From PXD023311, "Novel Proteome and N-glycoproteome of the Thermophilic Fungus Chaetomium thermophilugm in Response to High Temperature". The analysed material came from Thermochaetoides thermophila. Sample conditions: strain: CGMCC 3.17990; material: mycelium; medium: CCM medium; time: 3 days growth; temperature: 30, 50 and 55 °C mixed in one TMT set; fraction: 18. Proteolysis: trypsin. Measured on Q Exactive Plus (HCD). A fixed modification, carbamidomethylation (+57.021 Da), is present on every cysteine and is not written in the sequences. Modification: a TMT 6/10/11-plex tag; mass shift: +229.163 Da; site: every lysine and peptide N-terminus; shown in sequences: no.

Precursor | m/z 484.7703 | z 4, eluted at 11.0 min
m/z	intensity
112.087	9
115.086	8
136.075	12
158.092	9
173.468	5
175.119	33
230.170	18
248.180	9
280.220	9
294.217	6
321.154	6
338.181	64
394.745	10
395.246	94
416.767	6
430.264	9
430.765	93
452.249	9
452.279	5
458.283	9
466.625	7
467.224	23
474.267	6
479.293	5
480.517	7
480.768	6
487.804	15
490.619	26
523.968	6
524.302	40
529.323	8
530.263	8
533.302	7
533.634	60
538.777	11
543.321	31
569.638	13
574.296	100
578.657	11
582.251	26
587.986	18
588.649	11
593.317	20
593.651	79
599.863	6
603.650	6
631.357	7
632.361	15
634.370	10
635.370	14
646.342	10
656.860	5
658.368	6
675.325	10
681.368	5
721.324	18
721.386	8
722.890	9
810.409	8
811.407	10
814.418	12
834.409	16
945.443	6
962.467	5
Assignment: KSDAPQLRDEYR (very strong)
Modifications: only the fixed ones | Chemical formula: C78[13C]8H140N22[15N]2O26 | Theoretical neutral mass: 1935.0580 Da | Cleavages seen: 10 of 11 | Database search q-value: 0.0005 | Protein match: non-specific serine/threonine protein kinase (CTHT_0045140, G0S9A6) | Protein's organism: Chaetomium thermophilum
Peak assignments: 574.30 = y_9^2+, 395.25 = b_3^2+, 430.77 = b_4^2+, 338.18 = y_2, 533.63 = b_10^3+, 175.12 = y_1, 543.32 = b_6^2+, 582.25 = y_4, 490.62 = b_9^3+, 467.22 = y_3, 721.32 = y_5-17, 587.99 = b_11^3+, 230.17 = cleaved tag, 834.41 = y_6-17, 136.08 = immonium Y, 538.78 = y_8^2+, 675.33 = y_11^2+, 112.09 = immonium R-17, 158.09 = y_1-17, 530.26 = y_8-17^2+, 480.52 = precursor-17^4+, 480.77 = precursor-17^4+ 13C, 294.22 = b_1^2+, 321.15 = y_2-17, 599.86 = b_7^2+, 452.28 = b_8^3+, 479.29 = b_5^2+, 962.47 = y_7-17